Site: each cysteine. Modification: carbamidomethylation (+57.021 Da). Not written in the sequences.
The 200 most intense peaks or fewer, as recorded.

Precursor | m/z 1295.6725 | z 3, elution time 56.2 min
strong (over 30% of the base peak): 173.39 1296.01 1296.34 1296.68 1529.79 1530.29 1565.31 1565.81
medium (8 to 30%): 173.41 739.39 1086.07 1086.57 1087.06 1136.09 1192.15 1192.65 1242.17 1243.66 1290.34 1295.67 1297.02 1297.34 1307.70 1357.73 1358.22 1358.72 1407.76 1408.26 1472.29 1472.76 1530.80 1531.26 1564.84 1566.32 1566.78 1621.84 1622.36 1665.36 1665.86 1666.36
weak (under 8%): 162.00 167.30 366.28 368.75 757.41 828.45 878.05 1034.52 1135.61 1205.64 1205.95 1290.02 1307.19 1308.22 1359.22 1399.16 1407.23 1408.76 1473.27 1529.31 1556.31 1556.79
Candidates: {"TGIN[Deamidated]GLSIADEVTMVIVPDLVTAATRPDGTIDLAMWK": "35%"}
Precursor neutral mass: 3883.996 Da
Peak assignments: b8-18 = 739.39, b8 = 757.41, b9 = 828.45, y9 = 1034.52, y20^2+ = 1086.07, y20^2+ 13C = 1086.57, y20^2+ 13C2 = 1087.06, y21^2+ = 1135.61, y22^2+ = 1192.15, y22^2+ 13C = 1192.65, parent-17^3+ = 1290.02, y24^2+ = 1307.19, y24^2+ 13C = 1307.70, y25^2+ = 1357.73, y25^2+ 13C = 1358.22, y25^2+ 13C2 = 1358.72, y25^2+ 13C3 = 1359.22, y26^2+ = 1407.23, y28^2+ = 1529.31, y29-17^2+ = 1556.31, y14-18 = 1556.79, y29^2+ = 1564.84

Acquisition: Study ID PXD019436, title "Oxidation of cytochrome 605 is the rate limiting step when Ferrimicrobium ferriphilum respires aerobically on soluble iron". The analysed material came from Ferrimicrobium acidiphilum DSM 19497. Recorded for this sample: run type: fraction series; strain: DSM 19497; material: cells; fraction: basic reverse phase fraction 03. The proteins underwent trypsin digestion. Measured on Orbitrap Fusion (HCD).